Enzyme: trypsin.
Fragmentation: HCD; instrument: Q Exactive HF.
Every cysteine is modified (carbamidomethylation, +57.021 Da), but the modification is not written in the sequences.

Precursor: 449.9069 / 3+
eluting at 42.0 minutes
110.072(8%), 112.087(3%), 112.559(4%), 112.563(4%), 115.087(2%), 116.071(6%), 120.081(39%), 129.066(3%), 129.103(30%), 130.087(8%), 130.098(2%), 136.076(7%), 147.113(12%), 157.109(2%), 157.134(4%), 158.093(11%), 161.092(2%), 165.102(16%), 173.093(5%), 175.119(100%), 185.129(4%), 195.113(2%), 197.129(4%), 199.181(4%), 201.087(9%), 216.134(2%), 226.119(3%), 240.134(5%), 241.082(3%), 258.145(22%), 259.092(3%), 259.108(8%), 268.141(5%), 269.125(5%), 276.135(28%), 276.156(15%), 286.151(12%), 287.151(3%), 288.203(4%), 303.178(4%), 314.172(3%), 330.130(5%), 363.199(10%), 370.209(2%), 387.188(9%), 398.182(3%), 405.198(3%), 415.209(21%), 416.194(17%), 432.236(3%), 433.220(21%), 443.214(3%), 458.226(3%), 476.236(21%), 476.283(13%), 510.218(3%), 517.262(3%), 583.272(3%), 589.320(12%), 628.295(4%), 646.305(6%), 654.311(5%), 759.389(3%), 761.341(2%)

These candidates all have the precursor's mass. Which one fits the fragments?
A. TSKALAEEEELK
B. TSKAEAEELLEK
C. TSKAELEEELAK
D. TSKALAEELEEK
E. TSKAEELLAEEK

E, which is TSKAEELLAEEK. Matched b and y ions per candidate: 1 for A, 3 for B, 4 for C, 3 for D and 8 for E.

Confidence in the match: 99%
Fragment ions: 129.103 y_1-H2O; 130.087 y_1-NH3; 147.113 y_1; 161.092 a_2; 258.145 y_2-H2O; 276.156 y_2; 314.172 internal LAE; 330.130 internal AEE; 370.209 b_4-H2O; 387.188 y_3-H2O; 405.198 y_3; 443.214 internal AEEL; 458.226 y_4-H2O; 476.236 y_4; 517.262 b_5; 589.320 y_5; 628.295 b_6-H2O; 646.305 b_6; 759.389 b_7